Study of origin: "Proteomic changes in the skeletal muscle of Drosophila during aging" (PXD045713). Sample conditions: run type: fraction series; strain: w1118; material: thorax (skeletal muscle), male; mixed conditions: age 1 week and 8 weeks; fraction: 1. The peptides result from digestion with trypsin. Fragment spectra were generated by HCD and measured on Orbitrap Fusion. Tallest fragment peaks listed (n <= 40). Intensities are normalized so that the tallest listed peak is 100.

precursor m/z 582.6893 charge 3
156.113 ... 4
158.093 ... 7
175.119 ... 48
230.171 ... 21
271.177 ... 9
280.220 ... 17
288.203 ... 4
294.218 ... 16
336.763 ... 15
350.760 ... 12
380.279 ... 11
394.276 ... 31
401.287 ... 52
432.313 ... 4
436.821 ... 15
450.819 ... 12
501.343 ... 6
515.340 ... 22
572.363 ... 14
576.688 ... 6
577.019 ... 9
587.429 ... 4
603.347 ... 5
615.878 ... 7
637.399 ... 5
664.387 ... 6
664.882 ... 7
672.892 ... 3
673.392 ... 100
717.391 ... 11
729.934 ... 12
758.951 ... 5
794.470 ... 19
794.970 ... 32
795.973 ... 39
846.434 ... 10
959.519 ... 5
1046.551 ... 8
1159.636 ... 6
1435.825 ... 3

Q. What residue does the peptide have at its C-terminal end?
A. That is arginine (R).

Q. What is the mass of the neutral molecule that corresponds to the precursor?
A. 1745.046 Da, found by subtracting 1.00728 from the m/z and multiplying the difference by 3.

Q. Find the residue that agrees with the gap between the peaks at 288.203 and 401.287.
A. A difference of 113.084 is observed; it matches leucine or isoleucine (L/I), residue mass 113.084.

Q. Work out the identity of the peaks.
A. 158.093 y1-NH3 | 175.119 y1 | 230.171 tag ion | 271.177 y2-NH3 | 288.203 y2 | 294.218 b1(2+) | 350.760 b2(2+) | 394.276 b3(2+) | 401.287 y3 | 450.819 b4(2+) | 515.340 b5(2+) | 572.363 b6(2+) | 576.688 precursor-H2O(3+) | 577.019 precursor-NH3(3+) | 587.429 b1 | 603.347 y5 | 615.878 b7(2+) | 664.387 b8-H2O(2+) | 664.882 b8-NH3(2+) | 673.392 b8(2+) | 717.391 y6 | 729.934 b9(2+) | 846.434 y7 | 959.519 y8 | 1046.551 y9 | 1159.636 y10

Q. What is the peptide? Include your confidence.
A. (+229.16)-K(+229.16)LSIENSDLLR
Confidence: 99%

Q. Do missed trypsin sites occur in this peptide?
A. 1 skipped, after K1.

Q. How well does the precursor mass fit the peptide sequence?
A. Error in ppm: +0.5 (calculated m/z 582.6890).